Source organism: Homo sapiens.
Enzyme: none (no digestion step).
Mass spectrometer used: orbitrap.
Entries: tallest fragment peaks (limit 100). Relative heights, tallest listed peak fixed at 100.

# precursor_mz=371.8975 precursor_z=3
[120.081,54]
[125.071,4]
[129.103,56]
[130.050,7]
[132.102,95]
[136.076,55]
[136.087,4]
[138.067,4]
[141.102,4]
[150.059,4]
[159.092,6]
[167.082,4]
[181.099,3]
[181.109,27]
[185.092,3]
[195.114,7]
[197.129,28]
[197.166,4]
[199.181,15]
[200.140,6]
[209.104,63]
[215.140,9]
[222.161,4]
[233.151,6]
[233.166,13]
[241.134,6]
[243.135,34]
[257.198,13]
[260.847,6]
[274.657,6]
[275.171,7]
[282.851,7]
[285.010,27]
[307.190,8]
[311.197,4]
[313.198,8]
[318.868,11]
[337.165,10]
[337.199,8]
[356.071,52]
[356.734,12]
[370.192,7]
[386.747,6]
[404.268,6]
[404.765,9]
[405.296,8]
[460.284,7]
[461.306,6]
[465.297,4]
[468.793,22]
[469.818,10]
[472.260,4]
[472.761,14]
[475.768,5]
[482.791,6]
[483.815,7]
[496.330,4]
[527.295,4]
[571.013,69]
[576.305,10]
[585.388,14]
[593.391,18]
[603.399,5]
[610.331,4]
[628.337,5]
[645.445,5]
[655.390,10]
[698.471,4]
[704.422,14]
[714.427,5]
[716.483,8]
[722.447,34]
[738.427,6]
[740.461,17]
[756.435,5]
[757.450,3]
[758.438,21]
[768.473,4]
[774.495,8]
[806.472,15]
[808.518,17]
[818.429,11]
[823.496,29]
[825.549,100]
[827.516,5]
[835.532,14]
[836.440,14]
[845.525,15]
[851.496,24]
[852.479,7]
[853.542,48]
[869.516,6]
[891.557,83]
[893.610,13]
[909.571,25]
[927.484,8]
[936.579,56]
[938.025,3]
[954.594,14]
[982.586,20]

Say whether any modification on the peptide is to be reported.
No modification to report.

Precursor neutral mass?
With 1.00728 as the proton mass, (m/z − 1.00728) × 3 = 1112.671 Da.

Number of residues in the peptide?
It has 9 residues.

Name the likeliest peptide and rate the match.
HAKKKFLEL
Est. probability: 0.99
Could also be: -

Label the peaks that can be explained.
120.081 [F immonium], 132.102 [y1], 181.109 [a2], 209.104 [b2], 233.151 [b4++], 243.135 [y2-H2O], 337.199 [b3], 404.268 [internal KKF], 465.297 [b4], 482.791 [b8-H2O++], 593.391 [b5], 722.447 [b6-H2O], 740.461 [b6], 825.549 [a7], 835.532 [b7-H2O], 853.542 [b7], 954.594 [a8], 982.586 [b8]

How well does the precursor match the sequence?
Computed m/z 371.8975, giving +0.1 ppm error.

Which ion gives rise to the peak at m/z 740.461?
The ion at m/z 740.461 is b6, corresponding to the first 6 residues (HAKKKF), charge 1+.